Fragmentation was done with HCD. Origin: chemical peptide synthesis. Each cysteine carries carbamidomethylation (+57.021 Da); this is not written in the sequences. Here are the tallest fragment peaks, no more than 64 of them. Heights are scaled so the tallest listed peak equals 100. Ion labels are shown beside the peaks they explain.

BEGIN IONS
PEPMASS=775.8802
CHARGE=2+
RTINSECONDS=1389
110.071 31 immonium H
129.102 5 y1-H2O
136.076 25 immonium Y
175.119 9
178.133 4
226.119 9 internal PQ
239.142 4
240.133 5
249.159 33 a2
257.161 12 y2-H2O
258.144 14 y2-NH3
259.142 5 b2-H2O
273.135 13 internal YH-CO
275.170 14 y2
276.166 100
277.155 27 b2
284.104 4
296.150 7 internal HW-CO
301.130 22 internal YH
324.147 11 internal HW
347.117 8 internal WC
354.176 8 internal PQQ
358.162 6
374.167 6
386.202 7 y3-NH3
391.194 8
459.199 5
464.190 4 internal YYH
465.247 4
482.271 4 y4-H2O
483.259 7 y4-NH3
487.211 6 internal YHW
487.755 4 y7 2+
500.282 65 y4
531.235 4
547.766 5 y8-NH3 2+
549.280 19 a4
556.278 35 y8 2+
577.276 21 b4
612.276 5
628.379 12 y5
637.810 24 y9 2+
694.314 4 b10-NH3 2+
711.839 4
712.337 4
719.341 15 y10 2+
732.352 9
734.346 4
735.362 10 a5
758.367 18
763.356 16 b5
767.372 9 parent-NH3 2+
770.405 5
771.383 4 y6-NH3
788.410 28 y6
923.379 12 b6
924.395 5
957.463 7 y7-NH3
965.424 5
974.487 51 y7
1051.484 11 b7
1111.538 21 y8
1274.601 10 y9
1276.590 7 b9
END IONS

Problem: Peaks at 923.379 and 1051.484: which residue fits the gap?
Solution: It works out to 128.105, which fits lysine (K) (residue mass 128.095).

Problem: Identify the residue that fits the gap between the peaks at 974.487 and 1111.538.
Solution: The step is 137.051; histidine (H) has residue mass 137.059 and matches it.

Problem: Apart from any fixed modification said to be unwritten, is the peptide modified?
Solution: Modifications to report: none.

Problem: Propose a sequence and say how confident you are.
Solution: LYYHWCKPQQK (99%)

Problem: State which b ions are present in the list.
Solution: b2, b4, b5, b6, b7 and b9.

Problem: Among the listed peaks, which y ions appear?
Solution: y2, y4, y5, y6, y7, y8, y9 and y10.

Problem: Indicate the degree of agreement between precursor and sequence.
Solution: Error in ppm: -2.7 (calculated m/z 775.8823).

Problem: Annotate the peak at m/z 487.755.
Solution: Ion: y7 2+. m/z: 487.755. Corresponds to the last 7 residues (WCKPQQK), charge 2+.